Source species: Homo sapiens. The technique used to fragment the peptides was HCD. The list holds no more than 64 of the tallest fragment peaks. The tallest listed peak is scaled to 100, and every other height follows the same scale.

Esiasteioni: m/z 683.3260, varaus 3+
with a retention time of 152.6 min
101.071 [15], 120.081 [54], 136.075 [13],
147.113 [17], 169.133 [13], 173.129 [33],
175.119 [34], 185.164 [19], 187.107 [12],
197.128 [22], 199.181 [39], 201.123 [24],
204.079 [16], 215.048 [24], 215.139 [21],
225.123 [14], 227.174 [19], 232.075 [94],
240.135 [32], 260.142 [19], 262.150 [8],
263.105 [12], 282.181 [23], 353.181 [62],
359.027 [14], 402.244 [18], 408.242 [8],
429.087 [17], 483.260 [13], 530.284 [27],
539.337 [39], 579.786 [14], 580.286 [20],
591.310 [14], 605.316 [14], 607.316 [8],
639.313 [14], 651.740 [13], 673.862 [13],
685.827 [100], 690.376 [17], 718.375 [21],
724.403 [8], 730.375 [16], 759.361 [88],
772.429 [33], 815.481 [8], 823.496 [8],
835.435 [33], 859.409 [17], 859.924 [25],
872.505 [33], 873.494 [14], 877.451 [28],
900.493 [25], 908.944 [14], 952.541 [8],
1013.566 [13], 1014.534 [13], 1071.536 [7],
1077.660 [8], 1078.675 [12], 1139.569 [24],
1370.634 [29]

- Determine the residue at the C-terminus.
  Arginine, written R.

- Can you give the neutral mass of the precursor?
  M = (m/z − 1.00728) × 3 = 2046.956 Da.

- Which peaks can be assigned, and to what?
  y1+ +R 175.12 | y3+ +NI 402.24 | y6+ +NVD 730.38 | y7+ +F 877.45 | y9+ +GH 1071.54 | y10++ +S 579.79 | y12+ +PD 1370.63 | y12++ 685.83 | y13++ +F 759.36 | y15++ +SI 859.41 | y16++ +V 908.94 | b2+ +AC(+57.02) 232.08 | a2+ 204.08 | imm. F 120.08 | y10++ M+1 580.29

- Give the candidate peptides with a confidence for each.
  AC(+57.02)VSIFPDSGHFNVDNIR [high]

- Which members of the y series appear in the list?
  y1, y3, y6, y7, y9, y10, y12, y13, y15 and y16.

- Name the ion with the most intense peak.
  The m/z 685.827 peak is y12++, meaning the last 12 residues (PDSGHFNVDNIR), charge 2+.

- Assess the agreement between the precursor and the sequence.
  Expected m/z 683.3267; deviation -1.0 ppm.